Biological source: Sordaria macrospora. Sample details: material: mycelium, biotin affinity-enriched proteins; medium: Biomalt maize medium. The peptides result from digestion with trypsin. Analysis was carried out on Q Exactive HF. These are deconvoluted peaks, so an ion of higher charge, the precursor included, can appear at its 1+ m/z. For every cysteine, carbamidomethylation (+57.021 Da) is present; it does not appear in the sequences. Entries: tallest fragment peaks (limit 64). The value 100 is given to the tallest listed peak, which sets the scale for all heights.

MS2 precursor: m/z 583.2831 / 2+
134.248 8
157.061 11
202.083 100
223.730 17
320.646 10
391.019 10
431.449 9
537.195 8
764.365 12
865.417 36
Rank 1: SNVTGNEAAFR (90%)
Mods: none; Monoisotopic mass: 1164.5523 Da; Precursor error: -0.6 ppm; Intensity explained: 67%; From protein: Hyaluronan/mRNA-binding protein domain-containing protein (SMACR_05296, A0A8S8ZNC7); Protein positions: 59-69; Observed mass: 1164.552 Da
Fragment ions: 202.08 -> b2, 865.42 -> y8, 764.37 -> y7